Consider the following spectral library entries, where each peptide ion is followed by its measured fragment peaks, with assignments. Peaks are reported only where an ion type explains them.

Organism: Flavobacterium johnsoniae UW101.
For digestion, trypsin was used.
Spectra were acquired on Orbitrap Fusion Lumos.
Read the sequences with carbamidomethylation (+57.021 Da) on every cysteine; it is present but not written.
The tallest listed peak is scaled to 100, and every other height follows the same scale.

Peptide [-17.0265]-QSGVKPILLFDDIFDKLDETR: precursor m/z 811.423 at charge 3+
mz 175.118 intensity 24 = y1
mz 226.117 intensity 23 = SGV-H2O internal
mz 244.129 intensity 30 = SGV internal
mz 276.165 intensity 84 = y2
mz 324.227 intensity 66 = PIL internal
mz 339.239 intensity 24 = KPI internal
mz 405.208 intensity 51 = y3
mz 437.310 intensity 39 = PILL internal
mz 452.323 intensity 25 = KPIL internal
mz 520.232 intensity 51 = y4
mz 633.317 intensity 49 = y5
mz 693.392 intensity 27 = b7
mz 761.411 intensity 100 = y6
mz 806.475 intensity 42 = b8
mz 876.438 intensity 77 = y7
mz 919.556 intensity 31 = b9
mz 1023.504 intensity 97 = y8
mz 1136.585 intensity 52 = y9
mz 1251.615 intensity 22 = y10
mz 1296.672 intensity 25 = b12
mz 1366.649 intensity 39 = y11
mz 1513.707 intensity 40 = y12
Confidence: secure, 99%

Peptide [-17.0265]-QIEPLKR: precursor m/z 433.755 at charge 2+
mz 102.054 intensity 30 = E immonium
mz 158.091 intensity 3 = y1-NH3
mz 175.118 intensity 46 = y1
mz 183.148 intensity 7 = PL-CO internal
mz 197.127 intensity 38 = a2
mz 211.143 intensity 5 = PL internal
mz 225.122 intensity 7 = b2
mz 257.177 intensity 32 = y4++
mz 286.187 intensity 5 = y2-NH3
mz 303.212 intensity 21 = y2
mz 312.694 intensity 23 = y5-H2O++
mz 339.238 intensity 5 = PLK internal
mz 399.268 intensity 3 = y3-NH3
mz 416.296 intensity 17 = y3
mz 424.750 intensity 6 = prec-H2O++
mz 496.323 intensity 9 = y4-NH3
mz 513.348 intensity 100 = y4
mz 624.379 intensity 15 = y5-H2O
mz 642.389 intensity 31 = y5
Confidence: secure, 99%

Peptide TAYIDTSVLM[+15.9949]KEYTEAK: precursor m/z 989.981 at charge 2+
mz 173.091 intensity 55 = b2
mz 217.080 intensity 8 = DT internal
mz 218.149 intensity 41 = y2
mz 229.117 intensity 6 = ID internal
mz 231.096 intensity 7 = TE internal
mz 235.106 intensity 7 = AY internal
mz 249.158 intensity 49 = YI-CO internal
mz 261.125 intensity 8 = LM[+15.9949] internal
mz 276.136 intensity 10 = M[+15.9949]K internal
mz 277.153 intensity 16 = YI internal
mz 318.143 intensity 10 = b3-H2O
mz 329.181 intensity 14 = y3-H2O
mz 330.164 intensity 8 = y3-NH3
mz 336.154 intensity 100 = b3
mz 347.191 intensity 11 = y3
mz 392.179 intensity 36 = YID internal
mz 403.181 intensity 6 = DTSV internal
mz 405.177 intensity 9 = M[+15.9949]KE internal
mz 448.237 intensity 23 = y4
mz 518.260 intensity 7 = LM[+15.9949]KE internal
mz 564.264 intensity 9 = b5
mz 611.300 intensity 25 = y5
mz 722.331 intensity 15 = y6-H2O
mz 734.332 intensity 7 = b7-H2O
mz 740.342 intensity 26 = y6
mz 868.435 intensity 36 = y7
mz 951.473 intensity 35 = y8-CH4SO
mz 1015.473 intensity 20 = y8
mz 1064.555 intensity 51 = y9-CH4SO
mz 1128.555 intensity 15 = y9
mz 1163.625 intensity 21 = y10-CH4SO
mz 1227.630 intensity 8 = y10
mz 1250.654 intensity 25 = y11-CH4SO
mz 1314.645 intensity 8 = y11
mz 1351.699 intensity 21 = y12-CH4SO
mz 1415.700 intensity 8 = y12
mz 1416.702 intensity 9 = y12 isotope
mz 1466.725 intensity 37 = y13-CH4SO
mz 1530.728 intensity 15 = y13
Confidence: secure, 99%

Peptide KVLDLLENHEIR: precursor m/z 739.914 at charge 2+
mz 158.091 intensity 4 = y1-NH3
mz 175.118 intensity 38 = y1
mz 200.174 intensity 11 = a2
mz 201.122 intensity 5 = LD-CO internal
mz 210.159 intensity 11 = b2-H2O
mz 211.143 intensity 7 = b2-NH3
mz 228.169 intensity 10 = b2
mz 229.117 intensity 9 = LD internal
mz 252.108 intensity 5 = NH internal
mz 288.202 intensity 38 = y2
mz 313.258 intensity 10 = a3
mz 323.243 intensity 13 = b3-H2O
mz 328.185 intensity 9 = VLD internal
mz 341.253 intensity 13 = b3
mz 342.200 intensity 14 = LDL internal
mz 381.149 intensity 8 = ENH internal
mz 417.243 intensity 9 = y3
mz 456.279 intensity 12 = b4
mz 510.191 intensity 4 = ENHE internal
mz 512.280 intensity 6 = y8++
mz 541.368 intensity 7 = a5
mz 554.301 intensity 18 = y4
mz 569.362 intensity 5 = b5
mz 569.793 intensity 4 = y9++
mz 626.334 intensity 9 = y10++
mz 651.317 intensity 10 = y5-NH3
mz 668.343 intensity 42 = y5
mz 779.373 intensity 6 = y6-H2O
mz 780.362 intensity 7 = y6-NH3
mz 797.384 intensity 63 = y6
mz 893.444 intensity 7 = y7-NH3
mz 910.466 intensity 75 = y7
mz 1006.525 intensity 8 = y8-NH3
mz 1023.550 intensity 78 = y8
mz 1121.550 intensity 9 = y9-NH3
mz 1138.575 intensity 81 = y9
mz 1191.628 intensity 6 = b10
mz 1234.634 intensity 12 = y10-NH3
mz 1251.658 intensity 100 = y10
mz 1350.724 intensity 29 = y11
Confidence: secure, 99%

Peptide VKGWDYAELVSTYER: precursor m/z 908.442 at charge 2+
mz 158.091 intensity 4 = y1-NH3
mz 159.090 intensity 12 = W immonium
mz 175.118 intensity 39 = y1
mz 186.122 intensity 5 = KG internal
mz 201.086 intensity 6 = AE internal
mz 211.143 intensity 6 = b2-NH3
mz 216.112 intensity 6 = GW-CO internal
mz 228.169 intensity 23 = b2
mz 235.106 intensity 5 = YA internal
mz 244.106 intensity 19 = GW internal
mz 265.117 intensity 4 = TY internal
mz 285.191 intensity 13 = b3
mz 287.133 intensity 7 = y2-NH3
mz 293.111 intensity 5 = YE internal
mz 302.112 intensity 5 = WD internal
mz 304.159 intensity 6 = y2
mz 314.170 intensity 8 = AEL internal
mz 350.132 intensity 7 = DYA internal
mz 359.133 intensity 23 = GWD internal
mz 364.147 intensity 7 = YAE internal
mz 372.200 intensity 10 = KGW internal
mz 450.196 intensity 11 = y3-NH3
mz 467.222 intensity 11 = y3
mz 477.230 intensity 4 = YAEL internal
mz 479.174 intensity 8 = DYAE internal
mz 487.228 intensity 14 = KGWD internal
mz 522.195 intensity 5 = GWDY internal
mz 568.269 intensity 13 = y4
mz 586.295 intensity 8 = b5
mz 638.277 intensity 6 = y5-NH3
mz 655.301 intensity 41 = y5
mz 737.347 intensity 4 = y6-NH3
mz 754.368 intensity 37 = y6
mz 858.908 intensity 6 = y14++
mz 859.411 intensity 9 = y14++ isotope
mz 867.451 intensity 53 = y7
mz 978.483 intensity 8 = y8-H2O
mz 996.493 intensity 53 = y8
mz 1049.527 intensity 4 = y9-H2O
mz 1062.518 intensity 5 = b9
mz 1067.530 intensity 72 = y9
mz 1212.575 intensity 4 = y10-H2O
mz 1213.578 intensity 4 = y10-H2O isotope
mz 1230.591 intensity 100 = y10
mz 1328.598 intensity 8 = y11-NH3
mz 1345.617 intensity 64 = y11
mz 1531.695 intensity 22 = y12
mz 1570.710 intensity 7 = y13-H2O
mz 1588.716 intensity 92 = y13
Confidence: secure, 99%